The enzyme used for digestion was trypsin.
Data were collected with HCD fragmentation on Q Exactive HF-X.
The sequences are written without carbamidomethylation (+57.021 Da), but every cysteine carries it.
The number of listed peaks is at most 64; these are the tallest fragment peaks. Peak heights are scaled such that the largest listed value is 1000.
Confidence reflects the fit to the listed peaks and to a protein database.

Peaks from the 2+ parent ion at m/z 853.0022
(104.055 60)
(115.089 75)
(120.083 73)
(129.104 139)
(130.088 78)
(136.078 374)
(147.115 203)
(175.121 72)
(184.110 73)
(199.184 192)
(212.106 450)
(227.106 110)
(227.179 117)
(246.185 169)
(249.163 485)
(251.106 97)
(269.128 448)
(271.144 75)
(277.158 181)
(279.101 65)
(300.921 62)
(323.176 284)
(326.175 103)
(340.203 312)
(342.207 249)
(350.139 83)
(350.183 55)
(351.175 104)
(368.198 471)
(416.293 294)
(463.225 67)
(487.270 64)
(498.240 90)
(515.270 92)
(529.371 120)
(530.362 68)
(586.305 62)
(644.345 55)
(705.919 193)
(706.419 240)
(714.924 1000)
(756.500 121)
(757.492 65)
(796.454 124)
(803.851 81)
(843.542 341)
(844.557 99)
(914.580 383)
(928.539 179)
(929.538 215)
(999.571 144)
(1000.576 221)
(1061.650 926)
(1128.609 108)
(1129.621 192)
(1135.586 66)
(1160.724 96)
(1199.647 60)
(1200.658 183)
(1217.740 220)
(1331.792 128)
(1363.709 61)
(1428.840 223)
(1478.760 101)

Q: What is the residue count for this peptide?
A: Length: 16 residues.

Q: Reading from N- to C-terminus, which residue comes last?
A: Residue: lysine (K).

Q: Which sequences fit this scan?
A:
- IYPNGVFASNLIGLVK: 99%

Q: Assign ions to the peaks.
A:
120.083 imm. F
129.104 y1-H2O+
130.088 y1-NH3+
136.078 imm. Y
147.115 y1+
184.110 int. PN-CO
212.106 int. PN
246.185 y2+
249.163 a2+
269.128 int. PNG
271.144 int. NGV
277.158 b2+
368.198 int. PNGV
416.293 y4+
515.270 int. PNGVF
586.305 int. PNGVFA
644.345 b6+
705.919 y14-H2O++
706.419 y14-H2O++ 13C
714.924 y14++
796.454 y15++
843.542 y8+
914.580 y9+
1061.650 y10+
1160.724 y11+
1217.740 y12+
1331.792 y13+
1428.840 y14+
Likely co-fragmented peptide: LLDYAEAGDNIGALLR (2+), giving y1+ 175.121, b2+ 227.179, b3+ 342.207, y9+ 928.539, y10+ 999.571, y11+ 1128.609, y12+ 1199.647